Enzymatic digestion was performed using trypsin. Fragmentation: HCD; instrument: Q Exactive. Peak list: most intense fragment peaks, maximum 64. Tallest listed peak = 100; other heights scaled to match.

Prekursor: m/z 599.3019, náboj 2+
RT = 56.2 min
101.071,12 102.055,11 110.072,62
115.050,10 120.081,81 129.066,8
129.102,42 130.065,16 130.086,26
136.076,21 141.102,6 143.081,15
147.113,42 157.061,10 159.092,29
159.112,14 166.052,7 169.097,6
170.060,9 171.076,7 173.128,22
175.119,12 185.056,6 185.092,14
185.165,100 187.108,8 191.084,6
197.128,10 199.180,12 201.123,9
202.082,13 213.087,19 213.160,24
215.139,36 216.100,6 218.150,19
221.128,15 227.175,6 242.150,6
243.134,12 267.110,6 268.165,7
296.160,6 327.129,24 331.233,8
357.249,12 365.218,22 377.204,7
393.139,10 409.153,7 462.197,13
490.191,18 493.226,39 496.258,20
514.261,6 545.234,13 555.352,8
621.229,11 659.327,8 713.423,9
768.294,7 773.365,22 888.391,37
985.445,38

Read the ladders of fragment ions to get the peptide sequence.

Charge 2+ and m/z 599.3019 put the neutral mass of the precursor at 1196.589 Da.

Starting from water plus a proton (19.018), the y series reads from the C-terminus:
y1 147.113: +128.095 = K
y2 218.150: +71.037 = A
y3 365.218: +147.068 = F
y4 496.258: +131.040 = M
y5 659.327: +163.069 = Y
y6 773.365: +114.038 = N
y7 888.391: +115.026 = D
y8 985.445: +97.054 = P
Spacing between the final y ion and MH+: 212.15 = perhaps L/I + V (order unknown)

The steps fix [gap 212.15]PDNYMFAK, where a mass stands for residues that they leave open.

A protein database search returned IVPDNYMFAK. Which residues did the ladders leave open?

IV weighs 212.152, for the gap of 212.15.
The whole peptide comes to 1196.590 Da, against 1196.589 measured.

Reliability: very strong, 99%
Peak labels:
120.081	immonium F
129.102	y1-H2O
130.086	y1-NH3
136.076	immonium Y
147.113	y1
185.092	int(PD-CO)
185.165	a2
197.128	int(VP)
201.123	y2-NH3
213.087	int(PD)
213.160	b2
218.150	y2
327.129	int(PDN)
365.218	y3
393.139	int(DNY)
409.153	int(NYM)
490.191	int(PDNY)
493.226	y8^2
496.258	y4
621.229	int(PDNYM)
659.327	y5
773.365	y6
888.391	y7
985.445	y8